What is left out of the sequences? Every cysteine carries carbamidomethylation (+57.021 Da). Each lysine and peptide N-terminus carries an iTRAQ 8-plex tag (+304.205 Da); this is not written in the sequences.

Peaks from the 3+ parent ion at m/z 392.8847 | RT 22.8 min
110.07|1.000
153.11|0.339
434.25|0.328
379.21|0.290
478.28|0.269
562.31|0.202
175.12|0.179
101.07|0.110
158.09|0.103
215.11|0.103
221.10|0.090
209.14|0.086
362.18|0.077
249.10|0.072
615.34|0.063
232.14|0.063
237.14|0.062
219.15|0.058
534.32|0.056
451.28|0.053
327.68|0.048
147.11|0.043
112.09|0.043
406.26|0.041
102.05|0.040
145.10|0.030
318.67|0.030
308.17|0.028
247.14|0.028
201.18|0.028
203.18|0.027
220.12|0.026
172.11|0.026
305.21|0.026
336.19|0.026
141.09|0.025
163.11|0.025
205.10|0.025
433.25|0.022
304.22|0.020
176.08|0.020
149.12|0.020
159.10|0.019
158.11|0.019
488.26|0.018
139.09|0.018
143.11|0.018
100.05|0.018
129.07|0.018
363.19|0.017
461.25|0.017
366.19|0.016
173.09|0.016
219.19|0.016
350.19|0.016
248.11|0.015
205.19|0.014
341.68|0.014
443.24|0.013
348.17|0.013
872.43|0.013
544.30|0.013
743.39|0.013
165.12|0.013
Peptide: EQHVFGR 0.99
Calculated mass: 1175.6354 Da
Precursor mass error: -2.7 ppm
Order not fixed by the main ion series: none
Fragment matches:
101.07  immonium Q
102.05  immonium E
110.07  immonium H
112.09  immonium R-NH3
158.09  y1-NH3
175.12  y1
205.10  int FG
209.14  int HV-CO
215.11  y2-NH3
219.15  int VF-CO
232.14  y2
237.14  int HV
247.14  int VF
308.17  y5++
341.68  b3-NH3++
350.19  b3++
362.18  y3-NH3
379.21  y3
406.26  a1
434.25  b1
461.25  y4-NH3
478.28  y4
534.32  a2
544.30  b2-H2O
562.31  b2
615.34  y5
743.39  y6

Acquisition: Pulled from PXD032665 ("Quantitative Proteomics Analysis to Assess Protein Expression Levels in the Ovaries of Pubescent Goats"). The sample comes from Capra hircus. Sample details: strain: Anhui white goat; material: ovary; itraq mix: prepubertal and pubertal ovaries. Peptides were produced with trypsin as the protease. MS instrument: Q Exactive HF.